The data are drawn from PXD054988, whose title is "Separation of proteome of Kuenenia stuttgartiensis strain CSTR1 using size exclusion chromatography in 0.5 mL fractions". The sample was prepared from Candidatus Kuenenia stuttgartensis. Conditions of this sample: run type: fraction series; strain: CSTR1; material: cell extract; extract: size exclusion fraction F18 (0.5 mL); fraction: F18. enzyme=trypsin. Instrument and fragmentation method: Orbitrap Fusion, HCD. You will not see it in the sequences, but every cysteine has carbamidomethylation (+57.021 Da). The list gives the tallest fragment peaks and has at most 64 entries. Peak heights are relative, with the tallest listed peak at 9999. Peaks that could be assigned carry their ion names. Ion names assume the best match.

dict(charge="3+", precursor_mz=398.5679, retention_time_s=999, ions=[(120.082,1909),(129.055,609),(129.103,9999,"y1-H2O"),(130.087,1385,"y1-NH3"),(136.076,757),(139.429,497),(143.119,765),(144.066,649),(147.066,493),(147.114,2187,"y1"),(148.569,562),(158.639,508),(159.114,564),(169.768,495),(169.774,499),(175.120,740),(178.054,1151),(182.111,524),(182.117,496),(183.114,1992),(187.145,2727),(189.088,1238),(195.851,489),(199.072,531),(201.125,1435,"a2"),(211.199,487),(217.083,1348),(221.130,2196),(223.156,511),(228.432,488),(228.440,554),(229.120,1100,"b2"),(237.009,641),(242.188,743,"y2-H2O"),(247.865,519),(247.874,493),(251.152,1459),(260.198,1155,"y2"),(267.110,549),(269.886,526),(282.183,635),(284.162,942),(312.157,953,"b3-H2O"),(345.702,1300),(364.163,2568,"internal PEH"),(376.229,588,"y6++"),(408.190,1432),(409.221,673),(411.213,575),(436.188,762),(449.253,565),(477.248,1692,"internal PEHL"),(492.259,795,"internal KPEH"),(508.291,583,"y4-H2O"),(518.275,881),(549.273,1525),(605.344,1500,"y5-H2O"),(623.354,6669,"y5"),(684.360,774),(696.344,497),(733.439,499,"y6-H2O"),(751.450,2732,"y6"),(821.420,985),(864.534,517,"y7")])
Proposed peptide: IDTIKPEHLK - 99%
Modifications: none; Share of listed intensity explained: 48%; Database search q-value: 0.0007; Source protein: Uncharacterized protein (KsCSTR_47630, A0A6G7GX01); Location: 304-313